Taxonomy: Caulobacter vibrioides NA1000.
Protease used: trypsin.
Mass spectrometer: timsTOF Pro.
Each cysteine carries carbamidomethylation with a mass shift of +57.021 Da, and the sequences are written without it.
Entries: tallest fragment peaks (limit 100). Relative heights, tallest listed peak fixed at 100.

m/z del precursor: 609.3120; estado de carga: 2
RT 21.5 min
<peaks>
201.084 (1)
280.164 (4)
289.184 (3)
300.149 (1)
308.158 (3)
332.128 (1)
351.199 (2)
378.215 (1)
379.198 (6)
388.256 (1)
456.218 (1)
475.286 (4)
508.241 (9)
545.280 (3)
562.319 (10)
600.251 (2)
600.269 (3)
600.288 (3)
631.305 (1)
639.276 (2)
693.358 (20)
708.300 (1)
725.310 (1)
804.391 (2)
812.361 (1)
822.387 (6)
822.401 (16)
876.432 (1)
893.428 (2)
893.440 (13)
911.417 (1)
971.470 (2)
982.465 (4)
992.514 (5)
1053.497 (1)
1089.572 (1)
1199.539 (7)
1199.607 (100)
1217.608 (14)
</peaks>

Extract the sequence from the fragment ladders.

Precursor (2+) at m/z 609.3120: neutral mass 1216.609 Da.

y series | from C-terminus | start H2O + H+ (19.018):
y 289.184: +270.166 = residues not identified by this step
y 388.256: +99.072 = V
y 475.286: +87.030 = S
y 562.319: +87.033 = S
y 693.358: +131.039 = M
y 822.401: +129.043 = E
y 893.440: +71.039 = A
y 992.514: +99.074 = V
y 1089.572: +97.058 = P
Gap from the last y ion to MH+: 128.04 = Q

Result: QPVAEMSSV[270.166 Da], incomplete where a mass is shown.

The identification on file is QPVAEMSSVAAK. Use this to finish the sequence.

- AAK: calculated 270.169, observed 270.166
Calculated mass 1216.612 Da; observed 1216.609 Da.

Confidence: 0.99
Explained peaks: {"y3": 289.184, "b3-NH3": 308.158, "int. AEM": 332.128, "b4-H2O": 378.215, "b4-NH3": 379.198, "y4": 388.256, "y5": 475.286, "b5-NH3": 508.241, "y11++": 545.280, "y6": 562.319, "b6-NH3": 639.276, "y7": 693.358, "y8-H2O": 804.391, "b8-H2O": 812.361, "y8": 822.401, "y9": 893.440, "b9-H2O": 911.417, "b10-H2O": 982.465, "y10": 992.514, "b11-H2O": 1053.497, "y11": 1089.572}